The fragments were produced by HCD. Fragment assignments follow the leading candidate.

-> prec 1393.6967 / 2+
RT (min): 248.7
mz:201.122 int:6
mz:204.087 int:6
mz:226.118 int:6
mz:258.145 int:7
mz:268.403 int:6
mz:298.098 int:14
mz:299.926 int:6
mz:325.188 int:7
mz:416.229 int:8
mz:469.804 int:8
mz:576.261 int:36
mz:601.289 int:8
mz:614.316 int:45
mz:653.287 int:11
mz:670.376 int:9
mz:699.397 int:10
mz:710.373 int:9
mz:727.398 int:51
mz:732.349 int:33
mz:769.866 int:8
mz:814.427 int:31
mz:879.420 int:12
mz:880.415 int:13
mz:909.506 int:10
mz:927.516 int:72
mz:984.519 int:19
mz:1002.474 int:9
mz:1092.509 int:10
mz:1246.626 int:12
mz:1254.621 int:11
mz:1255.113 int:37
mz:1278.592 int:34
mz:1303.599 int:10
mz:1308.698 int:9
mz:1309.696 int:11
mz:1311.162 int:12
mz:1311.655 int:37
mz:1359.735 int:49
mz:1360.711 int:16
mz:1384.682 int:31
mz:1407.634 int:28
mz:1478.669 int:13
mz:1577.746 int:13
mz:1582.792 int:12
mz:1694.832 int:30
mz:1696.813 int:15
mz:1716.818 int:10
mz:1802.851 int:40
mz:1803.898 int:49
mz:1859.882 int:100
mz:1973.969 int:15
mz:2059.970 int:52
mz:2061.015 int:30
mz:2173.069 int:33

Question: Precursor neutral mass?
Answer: The neutral mass is 2785.379 Da, from (m/z − 1.00728) × 2.

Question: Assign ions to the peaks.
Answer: 1859.882: y17, 927.516: b8, 2059.970: y19, 727.398: b6, 614.316: b5, 1802.851: y16, 1311.655: b24++ 13C, 576.261: y4, 1278.592: y11, 732.349: y6, 2173.069: y20, 1384.682: parent-H2O++, 814.427: b7, 1694.832: b16, 1407.634: y12, 984.519: b9, 298.098: int(C(cam)H), 1577.746: y14, 1478.669: y13, 1311.162: b24++, 879.420: y7, 1254.621: b23++, 1309.696: b12 13C, 1092.509: y9, 909.506: b8-H2O, 1308.698: b12, 710.373: b6-NH3, 416.229: y3, 325.188: int(PQV), 258.145: b2, 226.118: int(PQ), 201.122: int(IS)

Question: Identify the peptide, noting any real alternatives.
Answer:
1. KEEQVISLGPQVAEGENVFGVC(cam)HIF: very strong